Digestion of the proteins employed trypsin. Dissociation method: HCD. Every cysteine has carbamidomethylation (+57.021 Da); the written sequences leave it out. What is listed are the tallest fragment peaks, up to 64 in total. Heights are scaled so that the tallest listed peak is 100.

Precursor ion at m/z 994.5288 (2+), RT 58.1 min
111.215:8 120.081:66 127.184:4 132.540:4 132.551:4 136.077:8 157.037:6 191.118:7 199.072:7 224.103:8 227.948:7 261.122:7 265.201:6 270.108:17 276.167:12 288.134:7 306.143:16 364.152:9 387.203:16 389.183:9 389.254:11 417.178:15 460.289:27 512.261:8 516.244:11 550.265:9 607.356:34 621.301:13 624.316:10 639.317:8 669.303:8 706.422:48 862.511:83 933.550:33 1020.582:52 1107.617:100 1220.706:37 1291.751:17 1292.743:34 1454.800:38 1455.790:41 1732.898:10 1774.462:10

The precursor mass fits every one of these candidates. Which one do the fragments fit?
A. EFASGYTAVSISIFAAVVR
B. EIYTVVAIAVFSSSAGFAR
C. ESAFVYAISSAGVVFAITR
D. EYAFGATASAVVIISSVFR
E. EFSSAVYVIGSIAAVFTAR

C, i.e. ESAFVYAISSAGVVFAITR.

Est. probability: 0.99
Fragment matches: y2 at 276.167, y3 at 389.254, y4 at 460.289, y5 at 607.356, y6 at 706.422, y8 at 862.511, y9 at 933.550, y10 at 1020.582, y11 at 1107.617, y12 at 1220.706, y13 at 1291.751, y14 at 1454.800, b2-H2O at 199.072, b3-H2O at 270.108, b4-H2O at 417.178, b5-H2O at 516.244, internal SAF-H2O at 288.134, internal SAF at 306.143, Imm-F at 120.081, Imm-Y at 136.077